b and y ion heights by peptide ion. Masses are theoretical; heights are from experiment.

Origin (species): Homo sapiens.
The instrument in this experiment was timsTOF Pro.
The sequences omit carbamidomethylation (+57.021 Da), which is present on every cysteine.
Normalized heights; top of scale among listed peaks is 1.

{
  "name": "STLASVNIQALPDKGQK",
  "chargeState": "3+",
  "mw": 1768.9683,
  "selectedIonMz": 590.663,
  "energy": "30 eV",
  "mz_values": [302.171,332.193,460.240,460.288,549.319,559.309,575.315,606.341,672.367,673.352,699.391,734.910,785.452,786.436,791.452,841.975,856.489,984.547,985.531,1097.631,1098.615,1195.668,1211.674],
  "intensity_values": [0.42,0.44,0.45,0.39,0.40,0.31,0.21,0.47,1.00,0.37,0.38,0.77,0.28,0.26,0.15,0.47,0.56,0.36,0.23,0.27,0.38,0.22,0.18],
  "ann": ["b3","y3","b5","y4","y10 2+","b6","y5","y11 2+","y6","b7","y13 2+","y14 2+","y7","b8","y15 2+","y16 2+","y8","y9","b10","y10","b11","b12","y11"]
}

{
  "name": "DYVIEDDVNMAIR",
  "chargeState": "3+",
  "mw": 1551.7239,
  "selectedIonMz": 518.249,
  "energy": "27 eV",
  "mz_values": [279.098,288.203,359.240,378.166,467.227,490.281,491.250,604.324,818.419,850.346,933.446,1062.488],
  "intensity_values": [0.26,0.54,0.28,0.24,0.51,0.46,0.13,1.00,0.23,0.16,0.41,0.35],
  "ann": ["b2","y2","y3","b3","y8 2+","y4","b4","y5","y7","b7","y8","y9"]
}

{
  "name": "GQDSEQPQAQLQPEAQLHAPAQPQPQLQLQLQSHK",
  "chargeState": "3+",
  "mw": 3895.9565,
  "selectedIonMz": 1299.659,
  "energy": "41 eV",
  "mz_values": [371.204,499.262,645.247,660.375,772.931,853.489,870.359,941.396,1069.454,1182.539,1294.191,1626.865],
  "intensity_values": [1.00,0.42,0.83,0.65,0.07,0.63,0.20,0.35,0.18,0.37,0.33,0.40],
  "ann": ["y3","y4","b6","y11 2+","y13 2+","y7","b8","b9","b10","b11","y23 2+","y29 2+"]
}

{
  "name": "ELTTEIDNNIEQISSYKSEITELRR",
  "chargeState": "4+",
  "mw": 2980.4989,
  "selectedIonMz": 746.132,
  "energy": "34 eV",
  "mz_values": [243.134,344.182,444.304,445.229,458.764,502.280,566.328,574.272,647.859,674.394,687.356,691.375,734.891,787.478,791.433,802.383,855.463,916.426,916.521,919.984,976.526,1003.553,1030.469,1033.547,1090.569,1143.553,1148.082,1154.563,1204.624,1205.087,1269.146,1269.608,1294.711,1468.775],
  "intensity_values": [0.16,0.31,0.11,0.09,0.15,0.08,0.22,0.19,0.34,0.10,0.14,0.32,0.42,0.10,0.60,0.02,0.32,0.12,0.13,1.00,0.23,0.14,0.09,0.24,0.14,0.09,0.30,0.23,0.10,0.12,0.10,0.12,0.05,0.14],
  "ann": ["b2","b3","y3","b4","y7 2+","y8 2+","y9 2+","b5","y10 2+","y5","b6","y11 2+","y12 2+","y6","y13 2+","b7","y14 2+","b8","y7","y15 2+","y16 2+","y8","b9","y17 2+","y18 2+","b10","y19 2+","b20 2+","y20 2+","b21 2+","y21 2+","b22 2+","y10","y12"]
}

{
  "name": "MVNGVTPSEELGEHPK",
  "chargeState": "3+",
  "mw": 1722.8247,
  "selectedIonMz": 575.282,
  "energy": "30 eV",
  "mz_values": [231.116,244.166,345.159,381.224,402.181,501.249,510.267,513.249,561.775,567.289,602.297,612.299,680.373,690.344,699.349,747.365,786.381,796.899,809.415,915.424,938.458,1025.490,1044.467,1122.543,1223.590],
  "intensity_values": [0.32,0.15,0.36,0.53,0.34,0.51,0.26,0.18,0.64,1.00,0.75,0.39,0.70,0.34,0.41,0.34,0.11,0.29,0.37,0.54,0.50,0.39,0.36,0.25,0.34],
  "ann": ["b2","y2","b3","y3","b4","b5","y4","y9 2+","y10 2+","y5","b6","y11 2+","y6","y13 2+","b7","y14 2+","b8","y15 2+","y7","b9","y8","y9","b10","y10","y11"]
}

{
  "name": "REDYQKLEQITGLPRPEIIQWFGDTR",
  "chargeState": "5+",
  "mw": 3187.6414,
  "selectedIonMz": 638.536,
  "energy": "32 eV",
  "mz_values": [276.167,391.185,391.194,401.178,448.215,531.764,564.241,595.283,652.336,692.300,702.859,781.363,787.912,807.923,820.395,864.465,909.421,933.479,943.500,1022.505,1062.521,1140.621,1204.650],
  "intensity_values": [0.61,0.37,0.29,0.47,0.59,0.31,0.58,0.61,1.00,0.49,0.48,0.46,0.31,0.44,0.41,0.40,0.49,0.47,0.24,0.24,0.17,0.32,0.71],
  "ann": ["y2","y6 2+","y3","b3","y4","b8 2+","b4","y5","b10 2+","b5","b11 2+","y6","b13 2+","y13 2+","b6","y14 2+","y7","b7","y16 2+","y8","b8","b19 2+","b20 2+"]
}

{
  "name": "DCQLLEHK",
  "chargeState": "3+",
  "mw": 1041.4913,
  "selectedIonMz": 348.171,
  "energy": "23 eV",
  "mz_values": [284.172,320.195,404.123,413.214,526.298],
  "intensity_values": [0.95,0.97,1.00,0.62,0.92],
  "ann": ["y2","y5 2+","b3","y3","y4"]
}

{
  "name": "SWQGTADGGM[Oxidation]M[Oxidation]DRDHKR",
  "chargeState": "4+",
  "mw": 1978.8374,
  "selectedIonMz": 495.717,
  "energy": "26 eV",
  "mz_values": [274.119,303.214,356.204,402.177,413.718,440.273,459.199,560.753,617.774,675.288,710.806],
  "intensity_values": [0.62,0.44,0.87,0.34,0.84,0.94,1.00,0.77,0.39,0.45,0.51],
  "ann": ["b2","y2","y5 2+","b3","y6 2+","y3","b4","y8 2+","y10 2+","y11 2+","y12 2+"]
}

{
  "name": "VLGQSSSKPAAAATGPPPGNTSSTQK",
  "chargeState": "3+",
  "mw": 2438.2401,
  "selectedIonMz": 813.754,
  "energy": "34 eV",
  "mz_values": [398.240,463.251,508.754,549.301,550.283,557.280,584.820,585.791,635.344,636.315,659.336,663.854,671.833,712.381,822.395,837.944,890.963,919.448,945.489,955.521,1016.501,1085.540,1097.595,1113.553,1114.051,1168.632,1170.575,1170.593,1271.623,1326.701],
  "intensity_values": [0.38,0.41,0.50,0.34,0.17,1.00,0.29,0.38,0.22,0.49,0.26,0.34,0.38,0.20,0.26,0.22,0.23,0.27,0.12,0.07,0.24,0.45,0.09,0.38,0.08,0.10,0.11,0.19,0.25,0.49],
  "ann": ["b4","y4","y10 2+","b12 2+","y5","y11 2+","b13 2+","y12 2+","b14 2+","y13 2+","b7","b15 2+","y14 2+","b16 2+","y8","b19 2+","y19 2+","y9","b21 2+","b10","y10","y23 2+","b12","y11","y24 2+","b13","y12","y25 2+","y13","b15"]
}

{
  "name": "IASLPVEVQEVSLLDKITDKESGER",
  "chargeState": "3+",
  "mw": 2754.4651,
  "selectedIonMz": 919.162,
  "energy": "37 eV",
  "mz_values": [272.160,385.245,448.215,705.353,1023.539,1034.511,1186.121,1286.179,1503.801],
  "intensity_values": [0.74,0.08,0.58,0.43,1.00,0.19,0.69,0.55,0.37],
  "ann": ["b3","b4","y4","y6","y18 2+","y9","y21 2+","y23 2+","y13"]
}

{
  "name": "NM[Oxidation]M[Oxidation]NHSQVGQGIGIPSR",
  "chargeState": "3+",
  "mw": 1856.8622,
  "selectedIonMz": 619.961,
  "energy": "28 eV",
  "mz_values": [359.204,472.288,487.695,516.205,529.309,580.235,608.745,642.393,665.287,699.415,747.255,798.899,827.473,875.313,884.495,974.382,983.563,1031.403,1159.462],
  "intensity_values": [0.31,0.63,0.44,0.47,1.00,0.11,0.36,0.44,0.27,0.31,0.20,0.45,0.19,0.33,0.55,0.22,0.15,0.27,0.04],
  "ann": ["y3","y4","b8 2+","b9 2+","y5","b10 2+","b11 2+","y6","b12 2+","y7","b6","y15 2+","y8","b7","y9","b8","y10","b9","b10"]
}